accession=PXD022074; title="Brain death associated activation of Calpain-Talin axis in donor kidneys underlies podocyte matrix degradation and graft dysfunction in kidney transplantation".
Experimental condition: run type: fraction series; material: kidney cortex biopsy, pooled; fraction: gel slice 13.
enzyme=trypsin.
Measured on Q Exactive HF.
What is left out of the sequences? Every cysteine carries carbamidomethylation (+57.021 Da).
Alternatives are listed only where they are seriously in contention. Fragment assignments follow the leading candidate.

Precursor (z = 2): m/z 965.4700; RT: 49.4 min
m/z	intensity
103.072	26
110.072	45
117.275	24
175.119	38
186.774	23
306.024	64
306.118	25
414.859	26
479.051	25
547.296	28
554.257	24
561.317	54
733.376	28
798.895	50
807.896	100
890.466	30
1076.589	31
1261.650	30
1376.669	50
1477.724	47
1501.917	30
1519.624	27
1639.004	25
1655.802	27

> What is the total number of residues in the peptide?
Residue count: 17.

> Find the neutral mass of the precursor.
1928.925 Da = 2 × (m/z − 1.00728).

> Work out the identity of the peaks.
175.119: y1 +R
561.317: y4 +SLW
890.466: y7 +LTD
1076.589: y9 +SV
1261.650: y11 +GQ
1376.669: y12 +D
1477.724: y13 +T
807.896: y14++ +H
554.257: b5
798.895: y14-H2O++
110.072: immonium H

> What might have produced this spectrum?
SVEHTDGQSVLTDSLWR (secure)

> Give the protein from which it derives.
Sorting nexin-4 (SNX4, O95219), residues 89 to 105.